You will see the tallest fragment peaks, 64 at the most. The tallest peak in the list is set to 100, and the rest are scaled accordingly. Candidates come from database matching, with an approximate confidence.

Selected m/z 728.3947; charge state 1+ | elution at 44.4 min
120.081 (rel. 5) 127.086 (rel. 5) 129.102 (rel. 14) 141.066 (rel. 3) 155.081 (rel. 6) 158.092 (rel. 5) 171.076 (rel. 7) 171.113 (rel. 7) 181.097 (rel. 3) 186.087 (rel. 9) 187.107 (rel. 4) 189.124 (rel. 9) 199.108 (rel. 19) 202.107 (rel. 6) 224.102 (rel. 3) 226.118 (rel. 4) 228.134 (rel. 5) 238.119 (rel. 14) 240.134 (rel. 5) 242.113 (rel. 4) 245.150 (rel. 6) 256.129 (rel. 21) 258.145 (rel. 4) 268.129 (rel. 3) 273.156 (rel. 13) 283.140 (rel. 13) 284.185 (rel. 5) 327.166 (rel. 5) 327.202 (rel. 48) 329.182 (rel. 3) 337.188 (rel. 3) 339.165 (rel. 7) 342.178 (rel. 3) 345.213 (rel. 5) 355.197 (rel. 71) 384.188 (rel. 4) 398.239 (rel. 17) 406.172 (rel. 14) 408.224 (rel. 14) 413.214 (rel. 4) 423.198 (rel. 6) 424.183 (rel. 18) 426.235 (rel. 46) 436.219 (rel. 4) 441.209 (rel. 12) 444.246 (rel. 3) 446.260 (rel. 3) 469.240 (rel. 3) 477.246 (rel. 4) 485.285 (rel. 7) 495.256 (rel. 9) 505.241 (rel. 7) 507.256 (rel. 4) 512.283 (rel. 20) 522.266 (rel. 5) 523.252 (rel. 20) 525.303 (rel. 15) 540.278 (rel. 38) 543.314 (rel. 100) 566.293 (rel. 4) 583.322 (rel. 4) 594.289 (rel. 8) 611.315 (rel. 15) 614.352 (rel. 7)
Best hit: NAPTGVAV [confident, 99%]
Modifications: none
Molecular formula: C31H53N9O11
Error: +1.3 ppm
Explained intensity: 72%
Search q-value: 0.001
Measured neutral mass: 727.387 Da
Labelled peaks:
158.092 → a2
171.113 → y2-H2O
186.087 → b2
189.124 → y2
228.134 → internal-GVA
238.119 → internal-PTG-H2O
240.134 → internal-TGV-H2O
256.129 → internal-PTG
258.145 → internal-TGV
283.140 → b3
327.166 → internal-APTG
327.202 → y4-H2O
329.182 → internal-TGVA
345.213 → y4
355.197 → internal-PTGV
384.188 → b4
413.214 → a5
423.198 → b5-H2O
424.183 → b5-NH3
426.235 → internal-PTGVA
441.209 → b5
446.260 → y5
512.283 → a6
522.266 → b6-H2O
523.252 → b6-NH3
525.303 → y6-H2O
540.278 → b6
543.314 → y6
583.322 → a7
594.289 → b7-NH3
611.315 → b7
614.352 → y7

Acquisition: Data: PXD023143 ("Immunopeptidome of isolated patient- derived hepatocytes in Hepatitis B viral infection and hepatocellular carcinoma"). The origin of the sample is Homo sapiens. Sample details: extract: HLA-I bound peptides (immunoprecipitation). Prep note: protease digestion skipped. Acquisition: HCD on Orbitrap Fusion Lumos.